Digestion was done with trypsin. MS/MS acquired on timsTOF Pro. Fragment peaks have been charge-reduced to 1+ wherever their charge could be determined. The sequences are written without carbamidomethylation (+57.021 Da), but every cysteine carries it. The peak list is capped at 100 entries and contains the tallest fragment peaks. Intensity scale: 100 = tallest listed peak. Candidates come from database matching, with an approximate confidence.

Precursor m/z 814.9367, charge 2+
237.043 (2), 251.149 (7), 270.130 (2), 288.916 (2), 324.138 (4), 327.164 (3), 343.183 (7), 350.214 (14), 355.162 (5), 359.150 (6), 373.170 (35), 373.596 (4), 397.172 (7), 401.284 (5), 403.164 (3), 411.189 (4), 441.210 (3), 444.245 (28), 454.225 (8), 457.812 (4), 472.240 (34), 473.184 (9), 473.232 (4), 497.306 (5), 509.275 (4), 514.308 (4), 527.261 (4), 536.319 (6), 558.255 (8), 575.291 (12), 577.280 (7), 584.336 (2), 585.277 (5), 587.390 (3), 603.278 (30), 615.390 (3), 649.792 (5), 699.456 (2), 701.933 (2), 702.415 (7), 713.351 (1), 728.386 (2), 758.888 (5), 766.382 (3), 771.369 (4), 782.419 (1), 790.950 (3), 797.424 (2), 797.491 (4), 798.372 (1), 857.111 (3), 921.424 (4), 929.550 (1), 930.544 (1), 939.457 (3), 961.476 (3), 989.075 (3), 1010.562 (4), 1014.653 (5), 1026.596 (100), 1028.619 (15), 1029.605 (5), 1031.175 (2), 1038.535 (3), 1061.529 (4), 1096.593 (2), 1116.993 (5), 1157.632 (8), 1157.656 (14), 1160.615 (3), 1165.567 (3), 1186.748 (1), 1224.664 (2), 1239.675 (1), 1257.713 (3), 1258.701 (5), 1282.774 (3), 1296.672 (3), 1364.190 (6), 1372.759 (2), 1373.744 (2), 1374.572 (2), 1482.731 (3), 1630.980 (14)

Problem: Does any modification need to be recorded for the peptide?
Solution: None.

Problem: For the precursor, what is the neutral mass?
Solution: Multiplying (m/z − 1.00728) by 2 gives a neutral mass of 1627.859 Da.

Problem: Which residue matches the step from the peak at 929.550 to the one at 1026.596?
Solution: The observed gap, 97.046, agrees with the residue mass of proline (P), 97.053.

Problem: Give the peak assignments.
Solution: 355.162 is b4-H2O; 373.170 is b4; 401.284 is y3; 444.245 is a5; 454.225 is b5-H2O; 472.240 is b5; 585.277 is b6-H2O; 603.278 is b6; 615.390 is y5; 702.415 is y6; 797.491 is y7-H2O; 929.550 is y8; 1026.596 is y9; 1157.632 is y10; 1239.675 is y11-NH3

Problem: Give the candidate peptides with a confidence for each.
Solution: SGLDVMPNISDVLLR, 0.99

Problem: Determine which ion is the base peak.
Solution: m/z 1026.596 is labelled y9, which refers to the last 9 residues (PNISDVLLR), charge 1+.